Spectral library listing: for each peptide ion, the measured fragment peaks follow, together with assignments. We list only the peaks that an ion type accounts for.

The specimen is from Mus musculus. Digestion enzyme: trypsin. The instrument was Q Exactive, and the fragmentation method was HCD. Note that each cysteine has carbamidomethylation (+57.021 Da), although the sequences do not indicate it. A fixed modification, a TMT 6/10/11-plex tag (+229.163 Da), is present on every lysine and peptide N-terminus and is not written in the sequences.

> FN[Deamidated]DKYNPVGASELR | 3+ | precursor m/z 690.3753
112.087 8 immonium R-17
120.081 9 immonium F
136.076 7 immonium Y
158.093 17 y1-17
175.119 57 y1
230.170 100 whole tag
271.176 13 y2-17
288.203 65 y2
349.244 15 a1
377.238 20 b1
473.291 5 int(DK)
482.779 9 b4^2
492.266 73 b2
564.310 8 b5^2
607.293 27 b3
621.332 31 b6^2
632.337 17 y6
669.861 8 b7^2
670.362 10 b7^2 iso1
719.394 7 b8^2
731.409 6 y7
731.915 23 y11^2
747.903 5 b9^2
748.406 6 b9^2 iso1
750.395 9 int(DKYN)
789.429 20 y12^2
818.433 5 b11-17^2
828.458 22 y8
846.943 6 y13^2
847.446 8 y13^2 iso1
942.502 7 y9
1105.565 5 y10
ID confidence: 0.99

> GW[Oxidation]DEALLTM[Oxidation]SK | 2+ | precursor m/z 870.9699
102.055 2 immonium E
230.170 100 whole tag
259.197 6 a1
287.192 13 b1
376.276 39 y1
461.270 2 a2
463.308 12 y2
489.266 7 b2
546.346 11 y3-64
604.294 34 b3
647.393 14 y4-64
705.338 3 a4
733.337 9 b4
760.478 8 y5-64
776.378 2 a5
804.371 13 b5
838.967 30 precursor-64^2
839.467 35 precursor-64^2 iso1
873.565 4 y6-64
889.463 5 a6
917.455 11 b6
944.594 2 y7-64
1030.543 5 b7
1031.544 5 b7 iso1
1073.640 6 y8-64
ID confidence: 0.90

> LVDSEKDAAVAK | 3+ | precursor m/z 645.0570
230.170 100 whole tag
315.259 14 a1
343.254 24 b1
359.249 3 y1-17
376.276 47 y1
414.328 4 a2
442.323 10 b2
447.313 23 y2
546.382 9 y3
557.350 34 b3
580.872 5 y7^2
581.376 7 y7^2 iso1
617.418 8 y4
623.356 27 b7^2
658.878 4 b8^2
659.380 5 b8^2 iso1
688.455 19 y5
688.911 20 y9^2
694.395 9 b9^2
743.931 7 b10^2
746.428 4 y10^2
770.438 6 b11-18^2
773.425 3 b5
795.957 4 y11^2
796.458 6 y11^2 iso1
803.481 5 y6
ID confidence: 0.99